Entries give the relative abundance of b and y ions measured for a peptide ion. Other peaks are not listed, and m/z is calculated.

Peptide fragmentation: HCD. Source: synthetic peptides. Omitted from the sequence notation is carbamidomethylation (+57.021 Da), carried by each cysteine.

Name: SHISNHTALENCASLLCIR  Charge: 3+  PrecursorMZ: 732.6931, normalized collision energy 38
175.119 372 y1
225.098 999 b2
288.203 74 y2
338.182 273 b3
338.662 186 b6²⁺
389.186 267 b7²⁺
424.704 225 b8²⁺
425.214 104 b4
448.234 200 y3
481.246 103 b9²⁺
539.257 41 b5
545.767 79 b10²⁺
561.318 309 y4
602.789 34 b11²⁺
674.402 204 y5
676.316 83 b6
682.804 31 b12²⁺
761.434 630 y6
777.364 45 b7
832.471 378 y7
848.401 138 b8
961.485 46 b9
992.502 238 y8
1090.528 80 b10
1106.545 227 y9
1204.571 35 b11
1235.587 150 y10
1348.671 39 y11

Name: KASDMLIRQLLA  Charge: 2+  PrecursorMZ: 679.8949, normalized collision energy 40
200.139 413 b2
203.139 153 y2
287.171 117 b3
402.198 199 b4
444.282 17 y4
458.258 200 b8²⁺
522.287 275 b9²⁺
533.239 65 b5
578.829 140 b10²⁺
600.383 392 y5
635.371 43 b11²⁺
646.323 107 b6
713.467 398 y6
759.407 68 b7
826.551 407 y7
957.591 849 y8
1043.567 100 b9
1072.618 258 y9
1156.651 50 b10
1159.650 999 y10
1230.688 736 y11

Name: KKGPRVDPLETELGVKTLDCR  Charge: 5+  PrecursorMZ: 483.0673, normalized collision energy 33
129.102 999 b2²⁺
175.119 336 y1
257.197 20 b2
261.161 37 b7³⁺
293.512 17 b8³⁺
335.150 517 y2
354.531 18 y9³⁺
374.221 14 b10³⁺
391.238 189 b7²⁺
396.705 168 y6²⁺
439.764 271 b8²⁺
446.239 35 y7²⁺
450.177 78 y3
450.917 30 b12³⁺
474.750 302 y8²⁺
496.306 301 b9²⁺
507.619 21 b14³⁺
531.292 261 y9²⁺
560.827 196 b10²⁺
563.261 85 y4
595.814 59 y10²⁺
611.351 83 b11²⁺
646.337 82 y11²⁺
664.308 198 y5
675.872 80 b12²⁺
710.859 33 y12²⁺
760.925 16 b14²⁺
781.468 40 b7
792.403 100 y6
891.472 13 y7
948.493 32 y8

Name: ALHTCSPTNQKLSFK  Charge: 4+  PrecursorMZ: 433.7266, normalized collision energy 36
147.113 999 y1
185.128 105 b2
292.136 53 b5²⁺
294.181 627 y2
322.187 862 b3
354.870 45 y9³⁺
381.213 959 y3
423.235 404 b4
432.751 155 y7²⁺
483.274 271 y8²⁺
494.297 832 y4
531.801 455 y9²⁺
583.266 230 b5
622.392 535 y5
670.298 57 b6
750.451 224 y6
864.494 520 y7
965.541 477 y8
1062.594 123 y9

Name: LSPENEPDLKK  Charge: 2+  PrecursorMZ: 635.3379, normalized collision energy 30
147.113 72 y1
201.123 63 b2
275.208 20 y2
388.292 43 y3
486.753 12 y8²⁺
535.280 999 y9²⁺
578.796 133 y10²⁺
600.372 81 y5
670.304 4 b6
729.414 20 y6
767.357 3 b7
843.457 107 y7
972.500 48 y8
1069.552 127 y9
1156.584 10 y10

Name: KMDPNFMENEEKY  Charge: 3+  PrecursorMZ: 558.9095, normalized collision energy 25
182.081 458 y1
293.636 42 b5²⁺
310.176 157 y2
341.656 60 y5²⁺
367.171 99 b6²⁺
375.170 217 b3
406.177 33 y6²⁺
439.219 158 y3
471.697 72 y7²⁺
472.222 65 b4
497.212 35 b8²⁺
545.232 48 y8²⁺
568.261 122 y4
586.265 820 b5
618.755 47 b10²⁺
650.779 55 y10²⁺
682.304 447 y5
733.334 999 b6
747.324 23 b12²⁺
811.347 695 y6
864.374 244 b7
942.387 226 y7
993.417 79 b8
1089.456 28 y8
1107.460 28 b9
1365.545 31 b11

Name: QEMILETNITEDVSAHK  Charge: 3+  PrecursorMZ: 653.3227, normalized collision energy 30
147.113 116 y1
258.108 128 b2
284.172 175 y2
355.209 65 y3
389.149 101 b3
442.241 184 y4
443.717 117 y8²⁺
500.259 22 y9²⁺
502.233 105 b4
541.309 150 y5
557.280 48 y10²⁺
607.804 115 y11²⁺
615.317 33 b5
656.336 239 y6
672.326 83 y12²⁺
728.868 120 y13²⁺
744.360 69 b6
785.379 375 y7
845.407 67 b7
886.427 999 y8
959.450 58 b8
999.511 179 y9
1113.553 83 y10
1214.601 65 y11

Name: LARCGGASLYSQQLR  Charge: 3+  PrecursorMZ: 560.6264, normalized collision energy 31
175.119 128 y1
185.128 17 b2
272.664 17 y4²⁺
288.203 65 y2
316.180 17 y5²⁺
387.190 91 b8²⁺
397.711 29 y6²⁺
416.262 159 y3
544.320 230 y4
615.303 58 b6
631.352 999 y5
686.340 179 b7
748.375 26 y13²⁺
773.372 484 b8
783.894 33 y14²⁺
794.416 813 y6
886.456 416 b9
907.500 97 y7
994.532 27 y8
1049.520 35 b10

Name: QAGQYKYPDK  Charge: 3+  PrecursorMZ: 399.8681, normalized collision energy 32
147.113 439 y1
180.100 45 y3²⁺
200.103 15 b2
257.124 234 b3
261.632 13 y4²⁺
262.140 362 y2
325.679 36 y5²⁺
359.193 999 y3
385.183 12 b4
407.211 77 y6²⁺
471.240 15 y7²⁺
499.751 153 y8²⁺
522.256 435 y4
535.269 39 y9²⁺
548.246 36 b5
650.351 101 y5
813.414 124 y6
998.494 6 y8

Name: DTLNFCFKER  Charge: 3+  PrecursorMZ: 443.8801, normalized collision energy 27
175.119 96 y1
216.632 11 y3²⁺
217.082 243 b2
290.166 24 y4²⁺
304.162 95 y2
330.166 15 b3
370.181 141 y5²⁺
432.257 77 y3
443.716 509 y6²⁺
444.209 210 b4
500.737 999 y7²⁺
557.279 946 y8²⁺
579.325 226 y4
607.803 65 y9²⁺
739.356 298 y5
886.424 201 y6
1000.467 49 y7

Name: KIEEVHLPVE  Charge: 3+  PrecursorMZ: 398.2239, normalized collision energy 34
148.060 949 y1
242.186 34 b2
247.129 19 y2
368.703 999 b6²⁺
371.229 23 b3
425.245 272 b7²⁺
473.771 109 b8²⁺
500.271 30 b4
523.306 10 b9²⁺
599.340 237 b5
693.393 10 y6
736.399 340 b6
849.483 199 b7

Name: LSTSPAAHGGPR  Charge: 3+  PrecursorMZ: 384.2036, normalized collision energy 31
175.119 96 y1
201.123 94 b2
262.140 47 y5²⁺
297.659 140 y6²⁺
329.193 62 y3
333.178 104 y7²⁺
381.704 999 y8²⁺
386.215 226 y4
425.220 240 y9²⁺
519.260 62 y11²⁺
523.274 250 y5
594.311 184 y6
665.348 163 y7
762.401 350 y8
849.433 124 y9